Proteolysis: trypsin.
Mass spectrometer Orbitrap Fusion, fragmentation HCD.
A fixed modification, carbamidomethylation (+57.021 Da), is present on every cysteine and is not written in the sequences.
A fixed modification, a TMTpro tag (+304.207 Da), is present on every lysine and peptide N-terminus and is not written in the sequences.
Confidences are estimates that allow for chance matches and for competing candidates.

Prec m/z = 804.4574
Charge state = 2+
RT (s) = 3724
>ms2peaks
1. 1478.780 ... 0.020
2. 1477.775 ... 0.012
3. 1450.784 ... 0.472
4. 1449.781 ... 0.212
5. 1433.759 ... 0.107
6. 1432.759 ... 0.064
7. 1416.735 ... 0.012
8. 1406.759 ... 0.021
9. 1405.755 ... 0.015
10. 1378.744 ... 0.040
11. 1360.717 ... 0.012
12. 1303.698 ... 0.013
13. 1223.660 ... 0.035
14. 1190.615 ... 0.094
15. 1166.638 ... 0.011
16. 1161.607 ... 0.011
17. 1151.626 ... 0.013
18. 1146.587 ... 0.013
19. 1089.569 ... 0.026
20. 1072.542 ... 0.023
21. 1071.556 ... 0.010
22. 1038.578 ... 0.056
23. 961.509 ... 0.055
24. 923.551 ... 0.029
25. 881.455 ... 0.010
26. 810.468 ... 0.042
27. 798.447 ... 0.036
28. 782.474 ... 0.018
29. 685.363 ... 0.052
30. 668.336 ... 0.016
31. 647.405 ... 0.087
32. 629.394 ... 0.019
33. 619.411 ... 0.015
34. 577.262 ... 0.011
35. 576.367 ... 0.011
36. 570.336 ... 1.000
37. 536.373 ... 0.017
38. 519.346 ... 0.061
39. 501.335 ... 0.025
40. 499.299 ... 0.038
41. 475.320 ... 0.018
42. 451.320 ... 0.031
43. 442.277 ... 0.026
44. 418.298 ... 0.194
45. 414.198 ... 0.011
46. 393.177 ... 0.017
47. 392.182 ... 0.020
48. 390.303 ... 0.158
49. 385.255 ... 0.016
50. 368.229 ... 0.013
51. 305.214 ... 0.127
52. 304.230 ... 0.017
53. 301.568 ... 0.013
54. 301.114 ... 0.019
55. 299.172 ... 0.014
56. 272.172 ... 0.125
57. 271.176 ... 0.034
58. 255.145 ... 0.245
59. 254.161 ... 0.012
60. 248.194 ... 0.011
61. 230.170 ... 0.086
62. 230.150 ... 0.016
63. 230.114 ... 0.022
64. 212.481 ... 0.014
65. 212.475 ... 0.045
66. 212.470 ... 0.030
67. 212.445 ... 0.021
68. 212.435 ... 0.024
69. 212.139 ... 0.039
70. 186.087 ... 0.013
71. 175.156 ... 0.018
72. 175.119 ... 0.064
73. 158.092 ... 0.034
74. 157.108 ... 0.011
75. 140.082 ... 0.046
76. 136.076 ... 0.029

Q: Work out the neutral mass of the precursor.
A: Neutral mass: 1606.900 Da; formula: (m/z − 1.00728) × 2.

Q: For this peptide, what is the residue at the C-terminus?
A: R, that is, arginine.

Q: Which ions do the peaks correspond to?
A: imm. Y 136.076, y1-H2O 157.108, y1-NH3 158.092, y1 175.119, internal-AGG 186.087, internal-TQ 230.114, y2-H2O 254.161, y2-NH3 255.145, y2 272.172, internal-AGGI 299.172, internal-DAGG 301.114, cleaved tag 305.214, y3-NH3 368.229, y3 385.255, a1 390.303, internal-YLD 392.182, internal-TQY 393.177, b1 418.298, y4 442.277, y5 499.299, b2-H2O 501.335, b2 519.346, y6 570.336, a3 619.411, b3-H2O 629.394, b3 647.405, y7-NH3 668.336, y7 685.363, a4 782.474, y8 798.447, b4 810.468, b5 923.551, y9 961.509, b6 1038.578, y10-H2O 1071.556, y10-NH3 1072.542, y10 1089.569, b8 1166.638, y11 1190.615, b9 1223.660

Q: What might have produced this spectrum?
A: ITQYLDAGGIPR
Confidence: almost certain

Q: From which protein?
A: Calcium/calmodulin-dependent protein kinase type II subunit alpha (Camk2a, P11275), residues 434 to 445.